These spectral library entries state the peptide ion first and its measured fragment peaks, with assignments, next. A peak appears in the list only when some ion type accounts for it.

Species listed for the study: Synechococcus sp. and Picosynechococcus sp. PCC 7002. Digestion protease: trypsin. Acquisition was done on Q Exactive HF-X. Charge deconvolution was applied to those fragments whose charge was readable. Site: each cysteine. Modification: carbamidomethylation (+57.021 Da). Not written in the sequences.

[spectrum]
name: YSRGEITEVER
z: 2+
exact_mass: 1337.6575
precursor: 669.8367
m/z (Th),I(rel) (%),label
1338.664,100.0,p+
936.441,5.4,b8+
932.466,5.1,y8+
1164.552,4.6,b10+
660.830,4.2,p-H2O++
403.231,2.4,y3+
633.323,2.1,y5+
746.408,1.9,y6+
1035.512,1.8,b9+
1158.572,1.4,y10-NH3+
407.203,1.3,b3+
593.268,1.2,b5+
1071.533,1.1,y9-NH3+
How sure: 99%